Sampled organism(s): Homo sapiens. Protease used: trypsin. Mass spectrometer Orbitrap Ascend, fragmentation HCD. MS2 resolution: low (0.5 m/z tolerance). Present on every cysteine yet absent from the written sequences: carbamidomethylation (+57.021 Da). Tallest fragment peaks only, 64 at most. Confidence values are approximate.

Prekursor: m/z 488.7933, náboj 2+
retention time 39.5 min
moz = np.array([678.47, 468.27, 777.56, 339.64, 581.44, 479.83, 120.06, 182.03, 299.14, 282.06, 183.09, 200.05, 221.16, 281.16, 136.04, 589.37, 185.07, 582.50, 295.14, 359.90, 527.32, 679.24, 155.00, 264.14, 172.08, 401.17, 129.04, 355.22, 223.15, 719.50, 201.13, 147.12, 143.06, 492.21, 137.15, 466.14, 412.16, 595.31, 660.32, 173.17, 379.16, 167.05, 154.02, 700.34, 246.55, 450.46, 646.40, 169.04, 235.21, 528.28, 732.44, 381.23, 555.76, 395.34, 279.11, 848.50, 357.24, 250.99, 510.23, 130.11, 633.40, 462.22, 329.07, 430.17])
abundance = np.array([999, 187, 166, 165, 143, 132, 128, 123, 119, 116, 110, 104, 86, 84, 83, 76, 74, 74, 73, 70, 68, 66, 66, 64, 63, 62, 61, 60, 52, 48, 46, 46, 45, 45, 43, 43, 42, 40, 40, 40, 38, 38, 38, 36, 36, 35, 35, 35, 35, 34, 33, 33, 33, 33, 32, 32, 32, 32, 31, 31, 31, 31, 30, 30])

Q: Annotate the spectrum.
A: 678.47 = y6 | 468.27 = y4 | 777.56 = y7 | 339.64 = y6++ | 581.44 = y5 | 479.83 = p-H2O++ | 182.03 = b2-H2O | 299.14 = b3 | 282.06 = y2 or b3-NH3 | 200.05 = b2 | 281.16 = b3-H2O | 185.07 = y1 | 264.14 = y2-H2O | 172.08 = a2 | 492.21 = b5-NH3 | 660.32 = y6-H2O | 379.16 = b4-NH3 | 167.05 = y1-H2O | 381.23 = y3 | 848.50 = y8

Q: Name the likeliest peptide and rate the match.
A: QAVPISVPR(+10) (confidence 0.99)